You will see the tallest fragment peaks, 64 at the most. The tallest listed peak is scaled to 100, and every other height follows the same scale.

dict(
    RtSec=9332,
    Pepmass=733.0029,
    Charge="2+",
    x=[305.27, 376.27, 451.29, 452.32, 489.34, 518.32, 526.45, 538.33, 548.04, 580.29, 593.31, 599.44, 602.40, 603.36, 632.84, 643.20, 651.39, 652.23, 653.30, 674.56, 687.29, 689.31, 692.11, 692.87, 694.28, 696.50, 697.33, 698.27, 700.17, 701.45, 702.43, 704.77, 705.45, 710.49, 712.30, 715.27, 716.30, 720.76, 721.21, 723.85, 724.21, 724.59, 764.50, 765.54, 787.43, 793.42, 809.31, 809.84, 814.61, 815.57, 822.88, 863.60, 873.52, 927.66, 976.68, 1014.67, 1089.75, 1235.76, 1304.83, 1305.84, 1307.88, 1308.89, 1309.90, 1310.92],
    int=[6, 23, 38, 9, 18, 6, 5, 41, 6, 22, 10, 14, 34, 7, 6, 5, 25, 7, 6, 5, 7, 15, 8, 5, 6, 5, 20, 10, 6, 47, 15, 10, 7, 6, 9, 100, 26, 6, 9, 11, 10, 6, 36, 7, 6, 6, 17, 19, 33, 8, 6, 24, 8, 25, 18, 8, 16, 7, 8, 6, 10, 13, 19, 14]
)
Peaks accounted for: 451.29 (y1+ +K(tmtpro)), 538.33 (y2+ +S), 651.39 (y3+ +L), 764.50 (y4+ +L), 863.60 (y5+ +V), 976.68 (y6+ +L), 1089.75 (y7+ +I), 376.27 (b1+ +(tmtpro)-A), 489.34 (b2+ +I), 602.40 (b3+ +L), 701.45 (b4+ +V), 814.61 (b5+ +L), 927.66 (b6+ +L), 1014.67 (b7+ +S), 723.85 (precursor-H2O++), 452.32 (y1+ isotope), 603.36 (b3+ isotope), 652.23 (y3+ isotope), 702.43 (b4+ isotope), 765.54 (y4+ isotope), 815.57 (b5+ isotope)
Suggested sequence: (tmtpro)-AILVLLSK(tmtpro)
Match confidence: 99%
Formula: C57[13C]14H127N11[15N]4O16
Mass error: -1.6 ppm
Bond coverage: 7 of 7
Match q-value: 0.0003
From protein: MHC class II regulatory factor RFX1 (RFX1, P22670)
Taxon: Homo sapiens
Measured neutral mass: 1463.991 Da
Order not shown by the fragments: none

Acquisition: Source organism: Homo sapiens. The sample: strain: Ramos; material: cells; extract: streptavidin enrichment of probe-labelled proteins (protein-directed ABPP); method: TMT multiplex, MS3, Orbitrap; multiplexed conditions: DMSO or competitors FWG-1A, FWG-1B, FWG-2A, FWG-2B (50 µM, 3 h) followed by alkyne probes FWG-3A, FWG-3B, FWG-4A, FWG-4B (10 µM, 1 h); fraction: 03. Protease used: trypsin. The fragmentation method was CID. Fragment m/z values are accurate only to about 0.5.